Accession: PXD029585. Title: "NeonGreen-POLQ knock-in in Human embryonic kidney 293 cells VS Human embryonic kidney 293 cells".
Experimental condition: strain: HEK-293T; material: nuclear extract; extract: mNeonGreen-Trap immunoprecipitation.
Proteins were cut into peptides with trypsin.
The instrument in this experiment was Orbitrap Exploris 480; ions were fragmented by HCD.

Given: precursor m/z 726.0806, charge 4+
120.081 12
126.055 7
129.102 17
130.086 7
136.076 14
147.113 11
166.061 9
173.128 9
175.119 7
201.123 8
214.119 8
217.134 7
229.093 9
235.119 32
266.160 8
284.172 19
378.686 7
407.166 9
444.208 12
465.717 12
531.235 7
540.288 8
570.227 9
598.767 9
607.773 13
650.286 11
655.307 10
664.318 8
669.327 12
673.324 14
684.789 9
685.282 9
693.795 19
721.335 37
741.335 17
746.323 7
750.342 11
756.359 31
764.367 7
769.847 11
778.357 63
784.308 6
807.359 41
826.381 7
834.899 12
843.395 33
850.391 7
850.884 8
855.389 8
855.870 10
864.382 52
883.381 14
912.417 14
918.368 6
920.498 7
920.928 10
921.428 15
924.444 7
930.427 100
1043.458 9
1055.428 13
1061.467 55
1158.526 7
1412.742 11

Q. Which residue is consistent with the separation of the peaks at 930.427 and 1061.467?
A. Taking the difference yields 131.040, in agreement with methionine (M), residue mass 131.040.

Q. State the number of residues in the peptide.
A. It contains 25 residues.

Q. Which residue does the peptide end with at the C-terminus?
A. That is lysine (K).

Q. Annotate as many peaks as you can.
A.
- 120.081: imm(F)
- 129.102: y1-H2O
- 130.086: y1-NH3
- 136.076: imm(Y)
- 147.113: y1
- 173.128: int SI-CO
- 201.123: int SI
- 229.093: int NN
- 235.119: int PH
- 266.160: y2-H2O
- 284.172: y2
- 378.686: y6²⁺
- 407.166: b4
- 465.717: y8²⁺
- 531.235: y9²⁺
- 540.288: y4
- 570.227: b5
- 650.286: b11²⁺
- 669.327: y5
- 684.789: b12-H2O²⁺
- 685.282: b12-NH3²⁺
- 693.795: b12²⁺
- 741.335: b13-H2O²⁺
- 746.323: int PHYSFN
- 750.342: b13²⁺
- 756.359: y6
- 807.359: b14²⁺
- 843.395: y7
- 855.870: b15-NH3²⁺
- 864.382: b15²⁺
- 912.417: y8-H2O
- 918.368: b8
- 920.928: b16²⁺
- 921.428: b16²⁺ isotope
- 930.427: y8
- 1043.458: y9-H2O
- 1055.428: b9
- 1061.467: y9

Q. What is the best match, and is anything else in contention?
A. GDPHYSFNHPFSINNLMSSSEQQHK, probability 99%